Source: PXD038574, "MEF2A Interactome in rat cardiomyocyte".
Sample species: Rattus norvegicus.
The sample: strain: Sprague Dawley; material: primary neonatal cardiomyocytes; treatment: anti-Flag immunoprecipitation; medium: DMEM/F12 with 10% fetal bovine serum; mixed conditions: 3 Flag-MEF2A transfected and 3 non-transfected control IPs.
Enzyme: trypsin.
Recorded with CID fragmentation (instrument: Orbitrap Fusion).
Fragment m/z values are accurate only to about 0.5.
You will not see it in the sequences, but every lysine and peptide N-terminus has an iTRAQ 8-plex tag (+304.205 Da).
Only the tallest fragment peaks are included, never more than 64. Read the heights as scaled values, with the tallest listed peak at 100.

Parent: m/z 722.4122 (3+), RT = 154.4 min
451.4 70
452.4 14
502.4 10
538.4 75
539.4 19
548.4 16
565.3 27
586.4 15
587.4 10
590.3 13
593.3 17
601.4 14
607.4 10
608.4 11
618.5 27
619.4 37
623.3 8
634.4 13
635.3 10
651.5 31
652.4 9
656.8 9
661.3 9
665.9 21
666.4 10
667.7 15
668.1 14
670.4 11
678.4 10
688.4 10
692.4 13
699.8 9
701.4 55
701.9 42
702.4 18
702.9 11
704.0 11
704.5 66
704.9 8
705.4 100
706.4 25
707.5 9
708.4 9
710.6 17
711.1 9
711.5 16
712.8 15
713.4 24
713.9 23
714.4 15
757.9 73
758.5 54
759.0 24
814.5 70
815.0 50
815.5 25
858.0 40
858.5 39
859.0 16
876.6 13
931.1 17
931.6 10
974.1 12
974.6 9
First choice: TIDIEPDIEALLSK, 90%
Modifications: only the fixed ones; Chemical formula: C83[13C]14H165N21[15N]2O31; Calculated monoisotopic mass: 2164.2452 Da; Error: -14.1 ppm; Explained intensity: 33%; Protein match: Glutathione peroxidase 1 (Gpx1, P04041); Species: Rattus norvegicus; Observed mass: 2164.215 Da; Order not fixed by the main ion series: T1-D3, I4-E5, P6-I8
Assignments: 451.4 y1 | 452.4 y1 13C | 538.4 y2 | 601.4 b8++ | 634.4 b3 | 651.5 y3 | 652.4 y3 13C | 665.9 b9++ | 701.4 b10++ | 757.9 b11++ | 814.5 b12++ | 858.0 b13++ | 876.6 b5